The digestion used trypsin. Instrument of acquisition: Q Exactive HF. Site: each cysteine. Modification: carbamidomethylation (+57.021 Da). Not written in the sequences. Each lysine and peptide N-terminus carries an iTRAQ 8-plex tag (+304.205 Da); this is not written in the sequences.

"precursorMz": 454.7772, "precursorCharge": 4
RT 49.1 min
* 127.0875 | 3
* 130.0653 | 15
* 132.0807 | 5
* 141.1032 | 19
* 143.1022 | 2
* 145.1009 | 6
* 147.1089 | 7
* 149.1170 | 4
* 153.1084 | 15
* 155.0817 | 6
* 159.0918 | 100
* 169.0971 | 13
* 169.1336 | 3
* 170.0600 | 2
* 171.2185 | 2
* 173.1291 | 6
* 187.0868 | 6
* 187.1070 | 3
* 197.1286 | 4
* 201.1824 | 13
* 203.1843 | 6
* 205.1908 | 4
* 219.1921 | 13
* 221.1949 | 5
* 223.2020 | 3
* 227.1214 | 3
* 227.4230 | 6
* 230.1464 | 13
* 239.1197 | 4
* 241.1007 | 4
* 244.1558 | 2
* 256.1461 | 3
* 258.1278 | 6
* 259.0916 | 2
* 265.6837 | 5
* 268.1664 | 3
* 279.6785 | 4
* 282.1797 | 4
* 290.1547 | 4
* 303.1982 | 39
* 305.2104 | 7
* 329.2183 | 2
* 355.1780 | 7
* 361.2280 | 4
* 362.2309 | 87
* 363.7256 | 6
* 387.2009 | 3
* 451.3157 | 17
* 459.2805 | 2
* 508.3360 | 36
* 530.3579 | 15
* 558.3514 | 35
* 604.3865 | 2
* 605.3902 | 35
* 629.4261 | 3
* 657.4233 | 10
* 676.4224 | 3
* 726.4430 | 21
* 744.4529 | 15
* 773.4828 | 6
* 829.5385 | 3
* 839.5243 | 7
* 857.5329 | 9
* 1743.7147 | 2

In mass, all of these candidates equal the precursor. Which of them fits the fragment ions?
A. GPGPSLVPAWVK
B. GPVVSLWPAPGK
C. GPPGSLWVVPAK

Result: B, GPVVSLWPAPGK.

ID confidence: 99%
Fragment ions: W immonium 159.0918 | b1 362.2309 | y3^2 303.1982 | y2 508.3360 | b3 558.3514 | y3 605.3902 | b5-18 726.4430 | PA-28 internal 141.1032 | y1 451.3157 | b5 744.4529 | a3 530.3579 | PA internal 169.0971 | b4 657.4233 | b6 857.5329 | b6-18 839.5243 | tag ion 305.2104 | PG internal 155.0817 | y5 773.4828 | PV internal 197.1286 | y4 676.4224 | PG-28 internal 127.0875 | PV-28 internal 169.1336 | SLW internal 387.2009 | VS internal 187.1070 | a6 829.5385 | a4 629.4261 | b2 459.2805